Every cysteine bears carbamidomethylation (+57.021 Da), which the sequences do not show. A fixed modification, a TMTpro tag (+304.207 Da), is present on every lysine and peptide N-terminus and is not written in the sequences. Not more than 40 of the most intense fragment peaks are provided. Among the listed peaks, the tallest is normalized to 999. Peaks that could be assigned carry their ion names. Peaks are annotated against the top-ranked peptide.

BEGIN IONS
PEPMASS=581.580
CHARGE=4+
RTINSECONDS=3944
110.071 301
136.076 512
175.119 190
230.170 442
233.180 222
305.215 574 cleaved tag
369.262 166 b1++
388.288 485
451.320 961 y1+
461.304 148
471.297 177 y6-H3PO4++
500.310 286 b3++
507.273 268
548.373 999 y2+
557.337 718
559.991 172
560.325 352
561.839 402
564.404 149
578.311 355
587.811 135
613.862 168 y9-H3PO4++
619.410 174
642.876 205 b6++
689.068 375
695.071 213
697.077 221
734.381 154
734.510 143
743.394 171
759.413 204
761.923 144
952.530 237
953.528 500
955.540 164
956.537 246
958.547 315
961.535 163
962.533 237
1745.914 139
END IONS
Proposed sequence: KFDGVEGPRT(ph)PK (0.90)
PTMs: phosphorylation on T10
Formula: C83[13C]21H171N20[15N]6O30P
Calculated mass: 2322.2919 Da
Share of listed intensity explained: 29%
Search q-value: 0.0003
From protein: La-related protein 1 (LARP1, Q6PKG0)
Location: 367-378
Protein's organism: Homo sapiens
Residues the ladder does not order: F2-D3, G4-E6, G7-T10

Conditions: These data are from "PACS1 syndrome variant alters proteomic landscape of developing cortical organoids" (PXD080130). Source organism: Homo sapiens. Sample details: material: cortical organoids. The peptides result from digestion with trypsin. Tandem mass spectra were obtained on Orbitrap Fusion Lumos by means of HCD fragmentation.